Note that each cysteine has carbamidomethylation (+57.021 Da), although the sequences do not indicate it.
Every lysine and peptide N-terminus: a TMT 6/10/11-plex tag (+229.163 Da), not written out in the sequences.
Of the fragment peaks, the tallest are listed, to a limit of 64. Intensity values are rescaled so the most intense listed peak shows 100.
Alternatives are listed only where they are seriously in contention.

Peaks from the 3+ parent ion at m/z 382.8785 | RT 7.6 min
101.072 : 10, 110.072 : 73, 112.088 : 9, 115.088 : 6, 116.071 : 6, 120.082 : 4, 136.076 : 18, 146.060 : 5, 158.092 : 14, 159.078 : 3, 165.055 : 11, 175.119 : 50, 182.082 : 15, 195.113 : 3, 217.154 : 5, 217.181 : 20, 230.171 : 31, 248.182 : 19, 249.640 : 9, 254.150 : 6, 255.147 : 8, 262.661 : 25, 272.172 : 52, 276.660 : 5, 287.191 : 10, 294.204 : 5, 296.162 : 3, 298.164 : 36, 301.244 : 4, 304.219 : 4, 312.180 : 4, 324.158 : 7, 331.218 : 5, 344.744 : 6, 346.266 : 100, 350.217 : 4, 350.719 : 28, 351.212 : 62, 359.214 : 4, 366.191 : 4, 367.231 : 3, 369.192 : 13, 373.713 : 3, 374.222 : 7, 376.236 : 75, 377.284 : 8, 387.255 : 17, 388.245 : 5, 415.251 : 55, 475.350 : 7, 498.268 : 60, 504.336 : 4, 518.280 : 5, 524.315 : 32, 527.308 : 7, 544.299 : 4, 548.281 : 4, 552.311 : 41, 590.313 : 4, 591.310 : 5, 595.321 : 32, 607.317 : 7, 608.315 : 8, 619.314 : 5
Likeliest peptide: FM[+15.9949]ATYLR (tentative, 45%); alternatively none of these (tentative, 55%)
Measured neutral mass: 1145.614 Da
Peak labels: immonium R-NH3 (112.088), immonium F (120.082), immonium Y (136.076), y(1)-NH3 (158.092), y(1) (175.119), tag ion (230.171), y(4)++ (276.660), y(5)++ (312.180), y(4) (552.311), b(3) (595.321)

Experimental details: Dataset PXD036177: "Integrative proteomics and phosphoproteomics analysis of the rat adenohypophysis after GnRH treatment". The specimen is from Rattus norvegicus. Sample conditions: material: adenohypophysis; multiplexed conditions: negative control and GnRH (gonadorelin) treated. enzyme=trypsin. Recorded with HCD fragmentation (instrument: Q Exactive HF).